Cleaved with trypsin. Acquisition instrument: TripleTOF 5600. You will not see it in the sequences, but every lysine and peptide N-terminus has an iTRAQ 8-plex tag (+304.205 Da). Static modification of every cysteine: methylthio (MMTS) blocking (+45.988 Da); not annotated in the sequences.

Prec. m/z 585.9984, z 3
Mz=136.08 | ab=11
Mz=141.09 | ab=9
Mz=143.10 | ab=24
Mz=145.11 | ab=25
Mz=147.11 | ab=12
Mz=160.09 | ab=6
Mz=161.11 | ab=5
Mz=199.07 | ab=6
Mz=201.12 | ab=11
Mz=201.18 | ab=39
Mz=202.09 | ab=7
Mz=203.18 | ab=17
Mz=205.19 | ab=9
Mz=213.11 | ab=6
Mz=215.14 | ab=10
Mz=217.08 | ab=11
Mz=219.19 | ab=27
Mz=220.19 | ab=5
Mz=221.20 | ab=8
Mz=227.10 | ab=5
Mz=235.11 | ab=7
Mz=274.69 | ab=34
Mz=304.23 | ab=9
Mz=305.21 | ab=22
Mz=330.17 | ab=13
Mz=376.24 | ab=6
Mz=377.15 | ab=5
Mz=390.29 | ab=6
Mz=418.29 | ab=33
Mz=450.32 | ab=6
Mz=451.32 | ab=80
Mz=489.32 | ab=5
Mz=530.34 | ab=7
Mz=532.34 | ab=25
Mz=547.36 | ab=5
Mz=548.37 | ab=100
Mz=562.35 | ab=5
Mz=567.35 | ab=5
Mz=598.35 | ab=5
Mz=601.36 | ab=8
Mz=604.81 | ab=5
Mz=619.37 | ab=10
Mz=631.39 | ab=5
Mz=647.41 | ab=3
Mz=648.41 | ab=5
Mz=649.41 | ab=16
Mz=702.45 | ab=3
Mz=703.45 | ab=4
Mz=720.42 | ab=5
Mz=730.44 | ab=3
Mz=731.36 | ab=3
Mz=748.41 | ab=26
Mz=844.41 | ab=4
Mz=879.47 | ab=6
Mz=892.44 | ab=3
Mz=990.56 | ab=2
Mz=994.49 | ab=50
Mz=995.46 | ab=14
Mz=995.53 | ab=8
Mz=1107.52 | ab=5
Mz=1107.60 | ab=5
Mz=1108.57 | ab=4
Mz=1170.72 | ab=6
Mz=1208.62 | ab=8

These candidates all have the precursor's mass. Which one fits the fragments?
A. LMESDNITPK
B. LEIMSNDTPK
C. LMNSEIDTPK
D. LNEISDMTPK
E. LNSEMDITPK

Answer: E (LNSEMDITPK). b and y ions matched to peaks: 7 for A, 6 for B, 7 for C, 7 for D and 11 for E.

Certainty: high
Explained peaks: [(199.07, "int. SE-H2O"), (217.08, "int. SE"), (274.69, "y2++"), (305.21, "intact tag"), (418.29, "b1"), (451.32, "y1"), (532.34, "b2"), (548.37, "y2"), (601.36, "b3-H2O"), (619.37, "b3"), (649.41, "y3"), (720.42, "a4"), (748.41, "b4"), (879.47, "b5"), (990.56, "y6-H2O"), (994.49, "b6"), (1208.62, "b8")]